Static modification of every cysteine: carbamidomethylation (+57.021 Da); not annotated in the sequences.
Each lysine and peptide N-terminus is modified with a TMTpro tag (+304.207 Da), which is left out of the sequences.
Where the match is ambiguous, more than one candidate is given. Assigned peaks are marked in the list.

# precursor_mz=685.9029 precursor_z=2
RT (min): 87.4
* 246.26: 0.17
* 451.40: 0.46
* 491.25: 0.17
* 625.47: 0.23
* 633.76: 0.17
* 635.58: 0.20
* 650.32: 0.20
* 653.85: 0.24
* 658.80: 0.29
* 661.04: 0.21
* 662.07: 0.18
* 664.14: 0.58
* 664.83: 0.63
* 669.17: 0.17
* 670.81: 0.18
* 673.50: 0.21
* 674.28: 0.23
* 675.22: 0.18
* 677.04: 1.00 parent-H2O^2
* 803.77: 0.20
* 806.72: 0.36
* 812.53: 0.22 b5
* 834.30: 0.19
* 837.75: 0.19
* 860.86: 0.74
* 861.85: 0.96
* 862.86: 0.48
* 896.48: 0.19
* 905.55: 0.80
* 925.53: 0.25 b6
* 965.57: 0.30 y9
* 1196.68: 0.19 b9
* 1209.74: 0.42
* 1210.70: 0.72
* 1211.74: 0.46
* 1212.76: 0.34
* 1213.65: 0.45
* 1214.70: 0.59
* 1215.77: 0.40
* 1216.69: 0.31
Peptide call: TFSTALSALR
Confidence: 90%
Alternative assignments: n/a
Modified residues: only the fixed ones
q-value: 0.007
Observed mass: 1369.791 Da
Order not fixed by the main ion series: F2-A5, S7-L9

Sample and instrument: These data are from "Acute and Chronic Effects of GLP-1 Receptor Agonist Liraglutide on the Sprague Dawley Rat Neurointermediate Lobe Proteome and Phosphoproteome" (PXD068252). The sample is from Rattus norvegicus. Sample details: material: neurointermediate lobe of pituitary; strain: Sprague Dawley; fraction: 12. The proteins had been digested by trypsin. Precursors were fragmented using CID; instrument: Orbitrap Fusion Lumos. Fragment tolerance: 0.5 m/z.